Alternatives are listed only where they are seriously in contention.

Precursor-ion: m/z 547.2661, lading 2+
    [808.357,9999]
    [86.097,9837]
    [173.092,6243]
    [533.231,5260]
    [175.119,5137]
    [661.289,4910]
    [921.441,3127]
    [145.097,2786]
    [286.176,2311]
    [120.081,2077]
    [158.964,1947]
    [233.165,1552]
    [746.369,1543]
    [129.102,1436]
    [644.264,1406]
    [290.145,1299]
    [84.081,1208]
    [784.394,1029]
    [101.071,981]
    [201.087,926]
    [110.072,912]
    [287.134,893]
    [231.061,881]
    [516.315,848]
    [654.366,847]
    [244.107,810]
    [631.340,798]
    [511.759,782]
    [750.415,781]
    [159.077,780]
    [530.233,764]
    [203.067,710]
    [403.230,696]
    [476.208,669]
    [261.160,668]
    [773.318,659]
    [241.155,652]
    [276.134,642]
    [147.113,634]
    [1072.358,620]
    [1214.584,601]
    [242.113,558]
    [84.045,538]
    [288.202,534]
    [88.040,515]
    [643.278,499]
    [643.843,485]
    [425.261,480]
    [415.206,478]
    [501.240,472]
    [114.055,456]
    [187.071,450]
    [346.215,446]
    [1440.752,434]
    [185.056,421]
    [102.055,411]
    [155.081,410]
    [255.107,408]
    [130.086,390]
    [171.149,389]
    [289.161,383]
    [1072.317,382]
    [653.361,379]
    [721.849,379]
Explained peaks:
m/z 84.045: Imm-E-18
m/z 86.097: Imm-L/I
m/z 88.040: Imm-D
m/z 101.071: Imm-Q
m/z 102.055: Imm-E
m/z 120.081: Imm-F
m/z 145.097: a2
m/z 155.081: b2-18
m/z 159.077: GE-28 internal
m/z 173.092: b2
m/z 175.119: y1
m/z 187.071: GE internal
m/z 233.165: IF-28 internal
m/z 261.160: IF internal
m/z 276.134: FQ internal
m/z 286.176: b3
m/z 290.145: y2
m/z 476.208: y4
m/z 533.231: y5
m/z 643.278: y6-18
m/z 644.264: y6-17
m/z 661.289: y6
m/z 808.357: y7
m/z 921.441: y8
Suggested sequence: TAIFQGGEDR (confidence 0.99)
Mods: none
Mass error: -2.1 ppm
Explained intensity: 69%
Cleavages seen: 7 of 9
Protein match: Putative glyceraldehyde-3-phosphate dehydrogenase, phosphorylating (gap, A0A060HNE8)
Stretches of unproven order: T1-A2, G7-E8

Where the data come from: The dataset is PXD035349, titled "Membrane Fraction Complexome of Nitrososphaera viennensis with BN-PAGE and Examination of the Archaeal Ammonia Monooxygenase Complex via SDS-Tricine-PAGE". The sample was taken from Nitrososphaera viennensis EN76. Experimental condition: strain: EN76; material: membrane fraction; medium: freshwater medium with ammonium chloride and pyruvate; setting: continuous bioreactor culture; extract: n-dodecyl-beta-D-maltoside solubilised membrane proteins, gel bands. Digestion: trypsin. Analysis was carried out on Q Exactive HF. Where isotope peaks gave a fragment's charge, it was converted to its singly charged m/z.